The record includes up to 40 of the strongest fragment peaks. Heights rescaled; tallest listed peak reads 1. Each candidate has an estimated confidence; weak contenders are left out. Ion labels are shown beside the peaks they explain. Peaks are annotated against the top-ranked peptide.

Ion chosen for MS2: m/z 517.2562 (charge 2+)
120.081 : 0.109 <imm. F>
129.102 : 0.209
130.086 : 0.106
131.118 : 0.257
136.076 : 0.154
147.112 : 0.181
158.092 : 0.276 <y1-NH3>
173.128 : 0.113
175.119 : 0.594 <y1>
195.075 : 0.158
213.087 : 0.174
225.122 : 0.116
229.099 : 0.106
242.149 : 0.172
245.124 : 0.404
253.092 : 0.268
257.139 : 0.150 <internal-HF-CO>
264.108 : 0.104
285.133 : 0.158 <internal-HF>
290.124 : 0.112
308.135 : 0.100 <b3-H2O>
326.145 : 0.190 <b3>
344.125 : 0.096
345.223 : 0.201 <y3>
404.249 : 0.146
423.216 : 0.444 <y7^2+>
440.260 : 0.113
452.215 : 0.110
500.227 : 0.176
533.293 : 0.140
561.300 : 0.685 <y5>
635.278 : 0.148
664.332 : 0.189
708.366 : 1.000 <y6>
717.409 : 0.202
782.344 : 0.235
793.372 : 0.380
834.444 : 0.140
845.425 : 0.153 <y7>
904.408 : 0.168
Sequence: STHFSEIGR
Estimated confidence: 0.99
Calculated mass: 1032.4989 Da | Matched intensity: 45% | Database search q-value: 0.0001 | Neutral mass: 1032.498 Da | Order not shown by the fragments: S1-T2, S5-E6, I7-G8

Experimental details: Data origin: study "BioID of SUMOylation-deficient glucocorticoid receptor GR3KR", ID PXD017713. organism=Homo sapiens. Sample conditions: strain: Flp-In 293 T-REx; material: cells; genotype: BirA*-GR3KR SUMOylation-deficient glucocorticoid receptor (K277,293,703R), tetracycline-inducible; treatment: dexamethasone; time: 6 h; extract: Strep-Tactin biotin pull-down. Proteolytic enzyme: trypsin. Tandem mass spectra were obtained on LTQ Orbitrap Elite by means of HCD fragmentation.